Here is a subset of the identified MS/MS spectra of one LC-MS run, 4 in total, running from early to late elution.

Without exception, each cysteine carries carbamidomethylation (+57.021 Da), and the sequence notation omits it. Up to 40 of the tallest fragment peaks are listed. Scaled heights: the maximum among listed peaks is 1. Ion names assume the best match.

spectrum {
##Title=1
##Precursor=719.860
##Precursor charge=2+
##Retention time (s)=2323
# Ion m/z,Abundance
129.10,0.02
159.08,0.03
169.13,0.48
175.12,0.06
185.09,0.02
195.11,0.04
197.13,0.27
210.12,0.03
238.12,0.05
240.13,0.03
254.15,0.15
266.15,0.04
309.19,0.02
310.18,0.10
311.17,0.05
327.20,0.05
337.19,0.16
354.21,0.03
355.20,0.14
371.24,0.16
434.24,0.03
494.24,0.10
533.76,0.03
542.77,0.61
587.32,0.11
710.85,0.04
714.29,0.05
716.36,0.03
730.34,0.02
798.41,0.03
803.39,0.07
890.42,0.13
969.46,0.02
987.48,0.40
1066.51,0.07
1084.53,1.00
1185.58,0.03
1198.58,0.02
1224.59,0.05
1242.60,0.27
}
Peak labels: y1 at 175.12, y3 at 371.24, y5 at 587.32, y6 at 716.36, y7 at 803.39, y8 at 890.42, y9 at 987.48, y9(2+) at 494.24, y10 at 1084.53, y10(2+) at 542.77, y11 at 1185.58, y12 at 1242.60, b2 at 197.13, b3 at 254.15, b4 at 355.20, y3-NH3 at 354.21, y9-H2O at 969.46, y10-H2O at 1066.51, y10-H2O(2+) at 533.76, y12-H2O at 1224.59, b4-H2O at 337.19, b5-H2O at 434.24, a2 at 169.13, a4 at 327.20, precursor-H2O(2+) at 710.85, int GT at 159.08, int PS at 185.09, int PP at 195.11
Likeliest peptide: PVGTPPSSESEPVR (0.99)
Chemical formula: C61H99N17O23
Monoisotopic mass: 1437.7100 Da
Bond coverage: 10 of 13

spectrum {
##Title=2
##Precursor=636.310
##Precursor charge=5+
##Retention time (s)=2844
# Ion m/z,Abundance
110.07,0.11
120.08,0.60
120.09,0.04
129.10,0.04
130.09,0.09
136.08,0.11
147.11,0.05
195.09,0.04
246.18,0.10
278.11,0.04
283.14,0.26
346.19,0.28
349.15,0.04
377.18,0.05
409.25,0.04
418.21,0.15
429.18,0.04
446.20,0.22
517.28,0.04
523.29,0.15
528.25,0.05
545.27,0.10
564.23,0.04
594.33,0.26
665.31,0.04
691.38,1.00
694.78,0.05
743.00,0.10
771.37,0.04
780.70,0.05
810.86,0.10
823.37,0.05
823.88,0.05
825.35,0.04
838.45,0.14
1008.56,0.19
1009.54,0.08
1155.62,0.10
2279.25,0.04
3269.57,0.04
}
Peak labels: y1 at 147.11, y2 at 246.18, y3 at 409.25, y4 at 523.29, y5 at 594.33, y6 at 691.38, y6(2+) at 346.19, y7 at 838.45, y9 at 1008.56, y10 at 1155.62, b18(3+) at 743.00, b19(3+) at 780.70, y1-H2O at 129.10, y1-NH3 at 130.09, int HG at 195.09, int NY at 278.11, int PAN at 283.14, int ANY at 349.15, int NYV at 377.18, int PANY at 446.20, H immonium at 110.07, F immonium at 120.08, Y immonium at 136.08
Likeliest peptide: IEM[Oxidation]VDEGWWRGRCHGHFGLFPANYVK (0.90)
Chemical formula: C145H205N41O37S2
Monoisotopic mass: 3176.4861 Da
Bond coverage: 10 of 25

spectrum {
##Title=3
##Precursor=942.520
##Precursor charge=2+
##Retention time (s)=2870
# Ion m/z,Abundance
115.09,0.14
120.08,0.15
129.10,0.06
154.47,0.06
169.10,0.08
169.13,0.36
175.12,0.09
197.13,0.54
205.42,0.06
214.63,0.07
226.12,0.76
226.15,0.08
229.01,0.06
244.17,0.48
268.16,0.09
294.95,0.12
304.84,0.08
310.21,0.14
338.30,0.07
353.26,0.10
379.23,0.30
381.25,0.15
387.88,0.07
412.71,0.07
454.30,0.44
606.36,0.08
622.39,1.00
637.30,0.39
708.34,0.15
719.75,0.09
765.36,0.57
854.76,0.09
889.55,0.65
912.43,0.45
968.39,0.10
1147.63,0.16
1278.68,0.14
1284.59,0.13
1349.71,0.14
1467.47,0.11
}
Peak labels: y2 at 244.17, y4 at 454.30, y6 at 622.39, y9 at 889.55, y11 at 1147.63, y12 at 1278.68, y13 at 1349.71, b2 at 226.12, b6 at 606.36, y1-H2O at 129.10, int PA at 169.10, int PV-CO at 169.13, int PV at 197.13, int PAV at 268.16, int PVI at 310.21, int PAPL at 379.23, int PVIA at 381.25
Likeliest peptide: PQPVIAMEEPAVPAPLPK (0.90)
Chemical formula: C87H142N20O24S
Monoisotopic mass: 1883.0227 Da
Bond coverage: 8 of 17

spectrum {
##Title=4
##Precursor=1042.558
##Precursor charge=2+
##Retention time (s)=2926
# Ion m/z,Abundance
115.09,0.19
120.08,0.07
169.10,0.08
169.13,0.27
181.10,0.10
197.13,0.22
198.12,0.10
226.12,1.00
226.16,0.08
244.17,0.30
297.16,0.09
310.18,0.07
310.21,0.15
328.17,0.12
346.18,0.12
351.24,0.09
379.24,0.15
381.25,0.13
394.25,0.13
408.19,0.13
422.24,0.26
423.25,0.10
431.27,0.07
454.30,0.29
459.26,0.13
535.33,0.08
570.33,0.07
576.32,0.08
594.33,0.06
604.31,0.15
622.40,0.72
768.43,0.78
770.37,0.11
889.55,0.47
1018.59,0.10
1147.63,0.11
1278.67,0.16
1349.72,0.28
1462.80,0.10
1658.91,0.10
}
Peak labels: y2 at 244.17, y4 at 454.30, y6 at 622.40, y9 at 889.55, y10 at 1018.59, y11 at 1147.63, y12 at 1278.67, y13 at 1349.72, y14 at 1462.80, y16 at 1658.91, y2-H2O at 226.16, b4-H2O at 408.19, b6-H2O at 604.31, int APQ at 297.16, int PVI at 310.21, int PAPL at 379.24, int PVIA at 381.25, int PQPV at 422.24, int PQPVI at 535.33
Likeliest peptide: EAPQPVIAMEEPAVPAPLPK (0.99)
Chemical formula: C95H154N22O28S
Monoisotopic mass: 2083.1024 Da
Bond coverage: 10 of 19

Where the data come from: Species sampled: Homo sapiens. The spectra were recorded with HCD fragmentation.